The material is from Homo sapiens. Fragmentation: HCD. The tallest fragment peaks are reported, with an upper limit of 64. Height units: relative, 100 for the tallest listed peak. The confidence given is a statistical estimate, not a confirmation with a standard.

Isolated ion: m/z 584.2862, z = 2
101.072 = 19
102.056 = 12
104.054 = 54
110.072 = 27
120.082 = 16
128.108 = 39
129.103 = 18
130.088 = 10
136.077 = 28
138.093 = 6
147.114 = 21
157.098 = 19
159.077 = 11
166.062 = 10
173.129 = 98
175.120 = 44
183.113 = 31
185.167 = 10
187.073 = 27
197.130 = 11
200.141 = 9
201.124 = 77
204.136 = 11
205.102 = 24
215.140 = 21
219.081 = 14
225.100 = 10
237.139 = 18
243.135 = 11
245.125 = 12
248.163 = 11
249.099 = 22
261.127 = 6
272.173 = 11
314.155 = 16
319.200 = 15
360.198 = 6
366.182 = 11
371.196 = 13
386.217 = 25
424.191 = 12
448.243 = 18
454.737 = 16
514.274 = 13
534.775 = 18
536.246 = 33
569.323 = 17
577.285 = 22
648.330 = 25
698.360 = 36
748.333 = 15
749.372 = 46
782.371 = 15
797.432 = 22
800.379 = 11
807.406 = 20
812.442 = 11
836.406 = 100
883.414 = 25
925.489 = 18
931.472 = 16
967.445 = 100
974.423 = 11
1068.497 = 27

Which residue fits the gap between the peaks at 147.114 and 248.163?
The gap amounts to 101.049; the matching residue is threonine (T) at residue mass 101.048.

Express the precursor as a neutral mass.
Taking the proton mass 1.00728 off the m/z and then multiplying by 2 gives 1166.558 Da.

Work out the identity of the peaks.
E immonium 102.056; M immonium 104.054; y_1-H2O 129.103; y_1-NH3 130.088; y_1 147.114; a_2 173.129; b_2-H2O 183.113; b_2 201.124; int. MS 219.081; y_2 248.163; b_3-H2O 314.155; y_3 319.200; y_7-H2O^2+ 366.182; y_4 448.243; y_5 577.285; y_6 648.330; y_7 749.372; y_8 836.406; y_9 967.445; y_10 1068.497

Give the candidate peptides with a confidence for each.
VTMSTAEEATK, 0.99

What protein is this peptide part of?
Scaffold attachment factor B1 (SAFB, Q15424), residues 452 to 462.

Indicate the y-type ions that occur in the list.
y1, y2, y3, y4, y5, y6, y7, y8, y9 and y10.